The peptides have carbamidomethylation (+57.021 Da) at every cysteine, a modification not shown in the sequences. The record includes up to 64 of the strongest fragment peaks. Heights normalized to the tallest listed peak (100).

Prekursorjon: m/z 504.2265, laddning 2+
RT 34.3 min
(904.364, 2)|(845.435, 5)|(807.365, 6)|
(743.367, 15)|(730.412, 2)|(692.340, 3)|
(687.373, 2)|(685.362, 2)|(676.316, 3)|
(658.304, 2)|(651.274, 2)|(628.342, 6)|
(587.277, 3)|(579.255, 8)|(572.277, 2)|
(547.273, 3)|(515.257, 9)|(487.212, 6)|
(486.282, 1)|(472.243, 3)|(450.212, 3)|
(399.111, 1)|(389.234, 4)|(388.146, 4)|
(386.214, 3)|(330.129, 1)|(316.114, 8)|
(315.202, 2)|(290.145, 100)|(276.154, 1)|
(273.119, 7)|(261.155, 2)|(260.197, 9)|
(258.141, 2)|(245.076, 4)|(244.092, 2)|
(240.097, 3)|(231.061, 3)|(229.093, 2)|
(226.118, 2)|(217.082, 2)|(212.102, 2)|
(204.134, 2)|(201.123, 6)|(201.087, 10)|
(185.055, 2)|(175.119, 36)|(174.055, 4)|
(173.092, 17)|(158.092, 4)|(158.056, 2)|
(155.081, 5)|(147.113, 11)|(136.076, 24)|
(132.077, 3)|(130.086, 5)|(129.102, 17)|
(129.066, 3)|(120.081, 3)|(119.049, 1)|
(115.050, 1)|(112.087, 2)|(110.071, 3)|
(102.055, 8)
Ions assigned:
175.119  y1 +R
450.212  y3 +QM[Oxidation]
579.255  y4 +E
692.340  y5 +I
807.365  y6 +D
201.087  b2 +AE
316.114  b3 +D
158.092  y1-17
386.214  y3-64
515.257  y4-64
628.342  y5-64
743.367  y6-64
173.092  a2
102.055  immonium E
112.087  immonium R-17
Proposed peptide: AEDIEQM[Oxidation]R
Conf.: 99%
Formula: C39H66N12O17S
Calculated mass: 1006.4390 Da
Precursor mass error: -0.5 ppm
Backbone bonds with an ion: 5 of 7
Protein match: TBC1 domain family member 9B (TBC1D9B, Q66K14)
Protein's organism: Homo sapiens
Order not fixed by the main ion series: A1-E2, Q6-M7

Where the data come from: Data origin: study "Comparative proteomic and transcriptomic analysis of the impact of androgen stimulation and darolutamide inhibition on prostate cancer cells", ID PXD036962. Species: Homo sapiens. Sample details: strain: VCaP; material: prostate cancer cell line. For digestion, trypsin was used. How were the spectra acquired? On Q Exactive Plus, using HCD.